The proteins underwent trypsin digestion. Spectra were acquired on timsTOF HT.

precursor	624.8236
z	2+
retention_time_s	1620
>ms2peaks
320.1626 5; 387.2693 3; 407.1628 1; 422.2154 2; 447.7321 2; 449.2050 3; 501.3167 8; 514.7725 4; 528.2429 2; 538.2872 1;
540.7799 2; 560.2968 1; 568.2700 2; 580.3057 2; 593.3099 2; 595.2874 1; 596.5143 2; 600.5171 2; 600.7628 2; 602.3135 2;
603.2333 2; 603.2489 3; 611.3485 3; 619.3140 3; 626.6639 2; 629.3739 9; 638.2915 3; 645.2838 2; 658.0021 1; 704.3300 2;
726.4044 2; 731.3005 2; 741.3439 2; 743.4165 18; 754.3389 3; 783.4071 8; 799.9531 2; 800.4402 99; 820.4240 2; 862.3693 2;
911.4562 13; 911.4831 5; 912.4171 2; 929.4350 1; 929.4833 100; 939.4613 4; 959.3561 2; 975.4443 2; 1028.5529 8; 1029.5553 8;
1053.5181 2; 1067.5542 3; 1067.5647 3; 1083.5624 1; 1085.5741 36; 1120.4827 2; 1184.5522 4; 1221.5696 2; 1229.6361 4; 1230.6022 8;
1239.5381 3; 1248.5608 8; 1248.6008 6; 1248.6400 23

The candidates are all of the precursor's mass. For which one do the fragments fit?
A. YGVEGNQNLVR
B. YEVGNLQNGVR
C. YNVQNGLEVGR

Option A, YGVEGNQNLVR. Per candidate, the matched b and y ions number 13 for A, 4 for B and 1 for C.

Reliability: 0.99
Matched peaks:
387.2693  y3
501.3167  y4
629.3739  y5
743.4165  y6
800.4402  y7
929.4833  y8
1028.5529  y9
514.7725  y9^2
1085.5741  y10
320.1626  b3
449.2050  b4
862.3693  b8
975.4443  b9
783.4071  y7-17
1067.5542  y10-18
731.3005  b7-17
1248.6400  prec
1029.5553  y9 iso1